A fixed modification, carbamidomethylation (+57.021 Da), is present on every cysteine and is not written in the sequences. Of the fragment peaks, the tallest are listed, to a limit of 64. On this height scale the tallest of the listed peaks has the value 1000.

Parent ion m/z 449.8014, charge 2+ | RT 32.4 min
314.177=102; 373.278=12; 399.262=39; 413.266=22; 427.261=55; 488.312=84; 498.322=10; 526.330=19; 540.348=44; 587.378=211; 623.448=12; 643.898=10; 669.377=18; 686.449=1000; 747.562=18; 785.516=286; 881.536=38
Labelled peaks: 373.278 [y_3+]; 488.312 [y_4+]; 526.330 [b_5+]; 587.378 [y_5+]; 686.449 [y_6+]; 785.516 [y_7+]
Shortlist:
- LVVVDILK - very high, 99%
Modifications: none; Formula: C43H79N9O11; Monoisotopic mass: 897.5899 Da; Matched intensity: 81%; Bonds covered: 5 of 7; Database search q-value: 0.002

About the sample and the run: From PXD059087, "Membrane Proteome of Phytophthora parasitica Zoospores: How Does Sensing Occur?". Species of origin: Phytophthora nicotianae. Digestion was done with trypsin. Instrument = timsTOF Pro.